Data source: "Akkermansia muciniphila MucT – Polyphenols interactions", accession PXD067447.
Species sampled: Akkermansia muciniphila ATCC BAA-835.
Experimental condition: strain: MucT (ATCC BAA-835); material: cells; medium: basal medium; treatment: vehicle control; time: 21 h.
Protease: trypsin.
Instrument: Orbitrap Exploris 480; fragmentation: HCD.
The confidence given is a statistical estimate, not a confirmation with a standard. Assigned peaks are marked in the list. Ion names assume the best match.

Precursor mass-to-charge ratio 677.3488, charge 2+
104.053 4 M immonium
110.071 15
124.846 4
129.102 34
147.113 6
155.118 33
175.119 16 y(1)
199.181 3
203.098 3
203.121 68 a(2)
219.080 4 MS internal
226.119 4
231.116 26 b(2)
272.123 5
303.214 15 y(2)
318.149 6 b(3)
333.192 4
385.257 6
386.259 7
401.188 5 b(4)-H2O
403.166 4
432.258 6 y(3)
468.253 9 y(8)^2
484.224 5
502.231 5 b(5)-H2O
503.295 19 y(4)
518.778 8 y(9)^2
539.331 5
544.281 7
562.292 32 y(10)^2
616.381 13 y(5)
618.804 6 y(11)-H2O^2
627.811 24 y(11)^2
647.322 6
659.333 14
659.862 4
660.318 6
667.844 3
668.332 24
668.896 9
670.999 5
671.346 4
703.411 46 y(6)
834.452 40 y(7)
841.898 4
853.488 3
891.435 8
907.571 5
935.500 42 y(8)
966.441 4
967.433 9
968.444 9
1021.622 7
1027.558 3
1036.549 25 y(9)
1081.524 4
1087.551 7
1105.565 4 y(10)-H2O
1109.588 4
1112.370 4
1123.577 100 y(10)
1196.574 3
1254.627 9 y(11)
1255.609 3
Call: VMSTTMSIAEKR
P(correct): 0.99
Close rivals: none in contention
Modifications: none | Molecular formula: C55H100N16O19S2 | Explained intensity: 65% | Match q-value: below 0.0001 | From protein: Type II secretion system protein E (Amuc_1586, B2ULL9) | Location: 218-229 | Neutral mass: 1352.683 Da | Order taken from the database: none